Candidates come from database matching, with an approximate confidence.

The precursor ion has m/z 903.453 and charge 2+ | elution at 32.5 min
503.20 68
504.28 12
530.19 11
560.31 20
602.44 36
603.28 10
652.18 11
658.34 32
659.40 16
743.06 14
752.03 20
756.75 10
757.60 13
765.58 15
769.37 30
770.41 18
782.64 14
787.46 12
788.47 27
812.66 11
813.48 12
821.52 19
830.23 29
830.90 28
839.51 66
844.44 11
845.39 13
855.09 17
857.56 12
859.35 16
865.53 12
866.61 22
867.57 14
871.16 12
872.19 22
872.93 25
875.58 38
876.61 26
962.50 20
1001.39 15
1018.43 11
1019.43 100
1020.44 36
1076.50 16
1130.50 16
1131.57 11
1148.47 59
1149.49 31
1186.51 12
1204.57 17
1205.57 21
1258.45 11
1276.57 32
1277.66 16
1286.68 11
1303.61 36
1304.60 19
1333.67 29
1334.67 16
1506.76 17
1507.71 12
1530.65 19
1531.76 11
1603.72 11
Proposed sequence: KNTE(cam)KEGSSWVGGIEK [45%]; else (cam)-KNTEKEGSSWVGGIEK [10%]; else K(cam)NTEKEGSSWVGGIEK [5%]
Localization is not certain.
Precursor neutral mass: 1804.891 Da
Annotation for the leading candidate:
y(5)	503.20
y(6)	602.44
y(7)	788.47
y(8)	875.58
y(9)	962.50
y(10)	1019.43
y(11)	1148.47
y(12)	1276.57
y(14)^2	782.64
y(15)^2	839.51
b(4)	530.19
b(5)	658.34
b(6)	787.46
b(7)	844.44
b(9)	1018.43
b(10)	1204.57
b(11)	1303.61
b(14)	1530.65
y(11)-H2O	1130.50
b(6)-H2O	769.37
b(10)-H2O	1186.51
b(11)-NH3	1286.68
b(9)-NH3 or y(10)-H2O	1001.39
y(5) iso1	504.28
y(6) iso1	603.28
b(5) iso1	659.40
y(8) iso1	876.61
y(10) iso1	1020.44
y(11)-H2O iso1	1131.57
y(11) iso1	1149.49
y(12) iso1	1277.66
b(11) iso1	1304.60
b(14) iso1	1531.76

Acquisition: Sample origin: Pseudomonas putida KT2440. Conditions of this sample: strain: KT2440; material: soluble cell lysate, Ni-Sepharose eluate; treatment: His6-PhaF bait pull-down; medium: M63 nitrogen-limited minimal medium with 15 mM sodium octanoate; time: 24 hours; extract: Ni-Sepharose affinity elution. For digestion, trypsin was used. Instrument and fragmentation method: LTQ Orbitrap Velos, CID. Low-resolution MS/MS; allow 0.5 m/z on fragment masses.